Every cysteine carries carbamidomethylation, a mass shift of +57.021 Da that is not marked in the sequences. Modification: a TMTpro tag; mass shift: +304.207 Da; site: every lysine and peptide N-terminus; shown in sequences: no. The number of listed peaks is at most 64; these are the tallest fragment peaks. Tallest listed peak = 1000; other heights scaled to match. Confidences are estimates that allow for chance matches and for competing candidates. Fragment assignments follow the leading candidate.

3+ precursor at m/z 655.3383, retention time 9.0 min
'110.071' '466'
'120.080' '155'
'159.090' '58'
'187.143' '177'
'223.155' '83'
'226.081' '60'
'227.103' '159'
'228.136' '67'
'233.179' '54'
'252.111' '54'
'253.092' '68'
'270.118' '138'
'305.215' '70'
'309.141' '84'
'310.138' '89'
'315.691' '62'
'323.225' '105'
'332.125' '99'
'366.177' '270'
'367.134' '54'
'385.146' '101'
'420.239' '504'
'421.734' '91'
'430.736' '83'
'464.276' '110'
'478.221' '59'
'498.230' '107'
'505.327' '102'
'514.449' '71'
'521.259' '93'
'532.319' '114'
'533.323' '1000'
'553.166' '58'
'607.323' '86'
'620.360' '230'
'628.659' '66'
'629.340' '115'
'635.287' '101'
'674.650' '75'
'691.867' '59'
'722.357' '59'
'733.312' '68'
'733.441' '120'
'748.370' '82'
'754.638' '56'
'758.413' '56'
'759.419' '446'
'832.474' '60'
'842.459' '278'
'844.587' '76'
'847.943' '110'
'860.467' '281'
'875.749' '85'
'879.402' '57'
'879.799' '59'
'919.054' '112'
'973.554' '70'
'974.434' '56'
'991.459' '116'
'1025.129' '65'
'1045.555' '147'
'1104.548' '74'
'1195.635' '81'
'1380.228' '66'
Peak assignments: 270.118 y2+, 385.146 y3+, 498.230 y4+, 635.287 y5+, 748.370 y6+, 991.459 y8+, 1104.548 y9+, 420.239 b1+, 533.323 b2+, 759.419 b4+, 860.467 b5+, 973.554 b6+, 847.943 b12++, 252.111 y2-H2O+, 253.092 y2-NH3+, 367.134 y3-H2O+, 309.141 y5-H2O++, 366.177 y6-NH3++, 974.434 y8-NH3+, 842.459 b5-H2O+, 505.327 a2+, 832.474 a5+, 227.103 int(PE), 228.136 int(LN), 110.071 Imm-H, 305.215 whole tag
Interpretation: DLPETLNELHLDHN
P(correct): 99%
Theoretical neutral mass: 1962.9972 Da
Bonds covered: 10 of 13
Organism: Homo sapiens
Termini: one end was not made by the enzyme

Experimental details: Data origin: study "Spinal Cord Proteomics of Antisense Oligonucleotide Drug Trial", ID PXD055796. The sample was taken from Homo sapiens. Sample details: run type: fraction series; material: spinal cord tissue; extract: high-pH reversed-phase peptide fraction; fraction: 54. The sample was digested using trypsin. MS/MS on Orbitrap Astral, fragmentation by HCD.